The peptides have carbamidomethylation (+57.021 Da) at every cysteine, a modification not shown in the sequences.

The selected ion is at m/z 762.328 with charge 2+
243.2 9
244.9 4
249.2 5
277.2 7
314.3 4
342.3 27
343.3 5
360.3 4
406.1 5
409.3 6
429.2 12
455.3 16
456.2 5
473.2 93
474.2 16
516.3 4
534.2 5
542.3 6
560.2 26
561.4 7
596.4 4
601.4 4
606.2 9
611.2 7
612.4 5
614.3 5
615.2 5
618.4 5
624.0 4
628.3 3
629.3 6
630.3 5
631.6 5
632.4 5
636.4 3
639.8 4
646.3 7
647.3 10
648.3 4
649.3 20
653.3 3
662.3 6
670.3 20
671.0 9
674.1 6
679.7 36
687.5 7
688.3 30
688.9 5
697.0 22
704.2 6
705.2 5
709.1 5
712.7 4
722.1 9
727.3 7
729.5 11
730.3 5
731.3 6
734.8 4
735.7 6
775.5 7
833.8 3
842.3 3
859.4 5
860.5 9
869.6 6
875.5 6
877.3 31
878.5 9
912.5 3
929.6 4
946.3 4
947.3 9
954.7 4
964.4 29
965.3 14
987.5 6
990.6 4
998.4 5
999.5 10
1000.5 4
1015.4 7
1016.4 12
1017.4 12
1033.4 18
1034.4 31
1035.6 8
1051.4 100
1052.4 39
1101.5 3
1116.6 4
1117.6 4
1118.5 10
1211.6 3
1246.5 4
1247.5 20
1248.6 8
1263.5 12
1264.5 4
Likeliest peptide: FEEKDNNSSPDEL (prob. 99%)
Mods: none
Explained intensity: 56%
Source protein: UDP-glucose:glycoprotein glucosyltransferase (gpt1, Q09140)
Residues: 1436-1448
Species: Schizosaccharomyces pombe
Precursor neutral mass: 1522.641 Da
Marked peaks: [(243.2, "y2-H2O"), (277.2, "b2"), (406.1, "b3"), (455.3, "y4-H2O"), (473.2, "y4"), (474.2, "y4 isotope"), (516.3, "b4-H2O"), (534.2, "b4"), (542.3, "y5-H2O"), (560.2, "y5"), (561.4, "y5 isotope"), (629.3, "y6-H2O"), (647.3, "y6"), (648.3, "y6 isotope"), (649.3, "b5"), (697.0, "b12++"), (859.4, "b7-H2O"), (877.3, "b7"), (946.3, "b8-H2O"), (947.3, "b8-NH3"), (964.4, "b8"), (965.3, "b8 isotope"), (1033.4, "b9-H2O"), (1034.4, "b9-NH3"), (1035.6, "b9-NH3 isotope"), (1051.4, "b9"), (1052.4, "b9 isotope"), (1101.5, "y10-NH3"), (1118.5, "y10"), (1246.5, "b11-NH3"), (1247.5, "y11"), (1248.6, "y11 isotope"), (1263.5, "b11"), (1264.5, "b11 isotope")]

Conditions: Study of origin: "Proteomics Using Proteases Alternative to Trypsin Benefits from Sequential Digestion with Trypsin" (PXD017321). Material from Schizosaccharomyces pombe OY26 was analysed. Sample details: strain: oy26; material: whole cell lysate; extract: in-gel digest with GluC. Protein cleavage by Glu-C. Fragmentation was carried out by CID, with LTQ Orbitrap Elite as the instrument. Expect fragment mass errors of up to 0.5 m/z.